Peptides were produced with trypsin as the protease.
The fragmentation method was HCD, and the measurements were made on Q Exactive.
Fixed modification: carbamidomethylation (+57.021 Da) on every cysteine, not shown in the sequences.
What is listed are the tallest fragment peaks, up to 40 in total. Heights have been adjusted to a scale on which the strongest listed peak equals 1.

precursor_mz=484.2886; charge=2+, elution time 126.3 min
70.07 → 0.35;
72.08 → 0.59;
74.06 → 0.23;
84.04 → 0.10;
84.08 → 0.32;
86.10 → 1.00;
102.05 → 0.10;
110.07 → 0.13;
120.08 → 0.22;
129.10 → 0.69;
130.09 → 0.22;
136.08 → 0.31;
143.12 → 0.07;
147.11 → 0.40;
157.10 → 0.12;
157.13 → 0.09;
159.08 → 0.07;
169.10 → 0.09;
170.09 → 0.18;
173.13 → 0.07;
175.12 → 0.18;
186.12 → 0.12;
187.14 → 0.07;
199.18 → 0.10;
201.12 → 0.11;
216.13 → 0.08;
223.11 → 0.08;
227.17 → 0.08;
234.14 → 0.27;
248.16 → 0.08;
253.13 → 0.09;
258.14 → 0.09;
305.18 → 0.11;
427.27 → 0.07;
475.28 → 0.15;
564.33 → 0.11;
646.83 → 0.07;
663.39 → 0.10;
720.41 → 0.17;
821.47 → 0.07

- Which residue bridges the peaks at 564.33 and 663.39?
  The spacing of 99.06 matches valine (V), whose residue mass is 99.07.

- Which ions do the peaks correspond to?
  147.11: y(1) +K | 248.16: y(2) +T | 305.18: y(3) +G | 564.33: b(4) | 663.39: b(5) +V | 720.41: b(6) +G | 821.47: b(7) +T | 129.10: y(1)-H2O | 130.09: y(1)-NH3 | 475.28: precursor-H2O^2 | 157.10: int. VG | 159.08: int. GT | 258.14: int. VGT | 72.08: imm V | 74.06: imm T | 84.08: imm K-NH3 | 86.10: imm L/I | 120.08: imm F

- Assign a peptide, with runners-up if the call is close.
  RFLFVGTK (prob. 0.99)